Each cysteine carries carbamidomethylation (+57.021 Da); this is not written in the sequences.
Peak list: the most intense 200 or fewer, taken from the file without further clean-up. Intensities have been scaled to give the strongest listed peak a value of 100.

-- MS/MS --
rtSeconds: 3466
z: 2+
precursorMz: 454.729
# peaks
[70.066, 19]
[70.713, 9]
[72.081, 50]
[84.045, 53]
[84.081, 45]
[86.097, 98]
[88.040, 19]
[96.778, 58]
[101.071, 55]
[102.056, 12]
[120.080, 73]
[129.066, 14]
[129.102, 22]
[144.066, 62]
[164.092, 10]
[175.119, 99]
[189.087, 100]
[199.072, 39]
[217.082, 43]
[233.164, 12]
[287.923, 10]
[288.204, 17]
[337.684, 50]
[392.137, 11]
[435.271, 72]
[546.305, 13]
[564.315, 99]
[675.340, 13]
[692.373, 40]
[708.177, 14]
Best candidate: DTQEFLR
Estimated confidence: 0.99
Chemical formula: C39H61N11O14
Calculated monoisotopic mass: 907.4399 Da
Share of listed intensity explained: 73%
Cleavages seen: 5 of 6
Protein: Putative dipeptidase YtjP (ytjP, O34944)
Protein positions: 17-23
Protein's organism: Bacillus subtilis
Measured neutral mass: 907.443 Da
Residues whose order the peaks leave open: D1-T2
Assignments: 84.045 is immonium E-H2O, 86.097 is immonium L/I, 88.040 is a1, 101.071 is immonium Q, 102.056 is immonium E, 120.080 is immonium F, 175.119 is y1, 189.087 is a2, 199.072 is b2-H2O, 217.082 is b2, 288.204 is y2, 337.684 is y5-H2O 2+, 435.271 is y3, 546.305 is y4-H2O, 564.315 is y4, 675.340 is y5-NH3, 692.373 is y5

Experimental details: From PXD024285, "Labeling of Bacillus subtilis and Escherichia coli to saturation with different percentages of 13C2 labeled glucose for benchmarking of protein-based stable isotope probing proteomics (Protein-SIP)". Organisms in this study: Escherichia coli and Bacillus subtilis subsp. subtilis 6051-HGW. The sample: strain: ATCC 6051; material: cells; medium: Bacillus minimal medium with glucose; treatment: glucose-2-13C labeling; dose: 0% 13C2 glucose (natural abundance). The proteins had been digested by trypsin. Fragment spectra were generated by HCD and measured on Q Exactive Plus.